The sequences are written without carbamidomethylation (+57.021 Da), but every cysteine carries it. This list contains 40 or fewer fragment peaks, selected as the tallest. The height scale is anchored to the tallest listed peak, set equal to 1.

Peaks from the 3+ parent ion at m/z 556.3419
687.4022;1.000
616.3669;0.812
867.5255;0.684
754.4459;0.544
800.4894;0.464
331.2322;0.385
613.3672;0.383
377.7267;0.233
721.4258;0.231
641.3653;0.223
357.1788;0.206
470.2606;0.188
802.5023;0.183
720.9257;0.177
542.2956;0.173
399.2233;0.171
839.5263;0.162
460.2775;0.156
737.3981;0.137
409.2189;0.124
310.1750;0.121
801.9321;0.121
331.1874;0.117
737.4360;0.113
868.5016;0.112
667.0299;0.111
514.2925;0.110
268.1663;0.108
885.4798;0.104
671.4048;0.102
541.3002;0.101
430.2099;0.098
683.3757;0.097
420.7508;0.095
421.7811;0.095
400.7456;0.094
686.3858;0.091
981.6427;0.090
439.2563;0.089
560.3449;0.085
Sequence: LLVKDQGIIAGVELAK (prob. 90%)
Modified residues: none | Chemical formula: C76H135N19O22 | Matched intensity: 59% | Backbone bonds with an ion: 7 of 15 | Precursor neutral mass: 1666.004 Da | Residues whose order the peaks leave open: V3-G7, G11-V12, L14-K16
Fragment assignments:
y7: 687.4022
y6: 616.3669
b8: 867.5255
b7: 754.4459
y8: 800.4894
y3: 331.2322
b7(2+): 377.7267
y14(2+) isotope: 721.4258
int(AGVE): 357.1788
y14(2+): 720.9257
int(GVEL): 399.2233
y4: 460.2775
y8(2+): 400.7456

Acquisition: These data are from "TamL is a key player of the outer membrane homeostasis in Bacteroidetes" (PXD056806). The sample was obtained from Flavobacterium johnsoniae. Recorded for this sample: medium: CYE medium. The protease used was trypsin. Acquisition instrument: timsTOF Pro.